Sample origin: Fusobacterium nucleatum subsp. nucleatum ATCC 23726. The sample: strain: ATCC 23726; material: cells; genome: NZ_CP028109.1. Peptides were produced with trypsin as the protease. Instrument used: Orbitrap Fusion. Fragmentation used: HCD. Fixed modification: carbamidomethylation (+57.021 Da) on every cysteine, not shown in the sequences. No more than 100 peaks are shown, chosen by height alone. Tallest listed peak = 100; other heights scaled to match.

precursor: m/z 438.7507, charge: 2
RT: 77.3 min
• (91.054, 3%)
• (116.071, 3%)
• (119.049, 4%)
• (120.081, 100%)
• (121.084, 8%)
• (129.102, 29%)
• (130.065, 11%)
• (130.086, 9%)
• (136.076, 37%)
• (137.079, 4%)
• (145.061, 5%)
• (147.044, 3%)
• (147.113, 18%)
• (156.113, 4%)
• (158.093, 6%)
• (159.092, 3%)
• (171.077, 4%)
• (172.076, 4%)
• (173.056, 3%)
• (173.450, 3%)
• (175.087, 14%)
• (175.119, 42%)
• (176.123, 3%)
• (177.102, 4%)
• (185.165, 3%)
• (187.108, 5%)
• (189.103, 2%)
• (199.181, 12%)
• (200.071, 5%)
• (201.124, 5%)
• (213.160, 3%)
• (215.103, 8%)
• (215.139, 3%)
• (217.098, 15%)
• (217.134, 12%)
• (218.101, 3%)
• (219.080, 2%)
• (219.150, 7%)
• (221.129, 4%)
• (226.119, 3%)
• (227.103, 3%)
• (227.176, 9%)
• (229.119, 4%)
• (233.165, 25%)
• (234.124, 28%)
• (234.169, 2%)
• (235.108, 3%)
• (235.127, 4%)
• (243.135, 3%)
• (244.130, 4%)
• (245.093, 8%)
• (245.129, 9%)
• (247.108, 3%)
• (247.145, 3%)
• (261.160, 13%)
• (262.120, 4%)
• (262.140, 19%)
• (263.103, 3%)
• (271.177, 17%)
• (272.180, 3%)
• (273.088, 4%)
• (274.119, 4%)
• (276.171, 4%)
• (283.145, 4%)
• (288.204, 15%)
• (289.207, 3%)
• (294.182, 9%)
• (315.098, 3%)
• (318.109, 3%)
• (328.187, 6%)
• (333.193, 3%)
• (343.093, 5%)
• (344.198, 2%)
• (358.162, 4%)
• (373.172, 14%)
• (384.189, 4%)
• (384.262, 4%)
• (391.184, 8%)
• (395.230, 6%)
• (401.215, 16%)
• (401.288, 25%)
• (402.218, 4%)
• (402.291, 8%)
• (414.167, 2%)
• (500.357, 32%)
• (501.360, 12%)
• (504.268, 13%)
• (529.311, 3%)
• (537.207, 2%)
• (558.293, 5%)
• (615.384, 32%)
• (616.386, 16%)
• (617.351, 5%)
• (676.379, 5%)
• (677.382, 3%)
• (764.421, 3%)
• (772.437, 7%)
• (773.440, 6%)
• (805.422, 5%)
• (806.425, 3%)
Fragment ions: 175.119 -> y1 | 288.204 -> y2 | 401.288 -> y3 | 500.357 -> y4 | 615.384 -> y5 | 262.120 -> b2 | 158.093 -> y1-NH3 | 271.177 -> y2-NH3 | 384.262 -> y3-NH3 | 245.093 -> b2-NH3 | 234.124 -> a2 | 328.187 -> DVI internal | 120.081 -> immonium F | 121.084 -> immonium F isotope | 176.123 -> y1 isotope | 235.127 -> a2 isotope | 272.180 -> y2-NH3 isotope | 289.207 -> y2 isotope | 402.291 -> y3 isotope | 501.360 -> y4 isotope | 616.386 -> y5 isotope
Possible sequences:
* NFDVIIR 99%
Mods: none; Monoisotopic mass: 875.4865 Da; Mass error: +0.4 ppm; Share of listed intensity explained: 42%; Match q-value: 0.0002; Residues whose order the peaks leave open: N1-F2